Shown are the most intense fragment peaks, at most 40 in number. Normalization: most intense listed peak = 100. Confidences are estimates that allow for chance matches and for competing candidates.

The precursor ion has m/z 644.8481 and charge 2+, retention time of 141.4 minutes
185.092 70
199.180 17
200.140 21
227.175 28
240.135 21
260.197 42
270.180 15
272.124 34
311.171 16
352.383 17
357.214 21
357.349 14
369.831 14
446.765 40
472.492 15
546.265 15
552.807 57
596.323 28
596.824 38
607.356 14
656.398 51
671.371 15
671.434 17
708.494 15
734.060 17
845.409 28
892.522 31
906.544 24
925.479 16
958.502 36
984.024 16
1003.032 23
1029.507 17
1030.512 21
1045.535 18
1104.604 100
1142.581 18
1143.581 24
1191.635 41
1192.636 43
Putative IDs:
  PSPDDRFTLLK: high
Modifications: none | Theoretical neutral mass: 1287.6823 Da | Mass error: -0.5 ppm | Intensity explained: 55% | Cleavages seen: 5 of 10 | Protein's organism: Chlorobaculum tepidum | Observed mass: 1287.682 Da | Cleavage: one end was not made by the enzyme | Order not shown by the fragments: P3-D4, D5-L9
Fragment matches:
ion	m/z
b2	185.09
int LL-CO	199.18
int LL	227.18
y2	260.20
y7++	446.77
y9++	552.81
y10++	596.32
y10++ iso1	596.82
y7	892.52
b9	1029.51
b9 iso1	1030.51
y9	1104.60
b10	1142.58
b10 iso1	1143.58
y10	1191.64
y10 iso1	1192.64

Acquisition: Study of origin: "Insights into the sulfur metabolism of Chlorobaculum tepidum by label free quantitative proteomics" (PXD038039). Species of origin: Chlorobaculum tepidum TLS. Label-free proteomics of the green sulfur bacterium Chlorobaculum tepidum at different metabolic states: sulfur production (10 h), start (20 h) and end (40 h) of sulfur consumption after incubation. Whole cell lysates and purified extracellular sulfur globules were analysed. Proteolysis was carried out with trypsin. Dissociation method: HCD.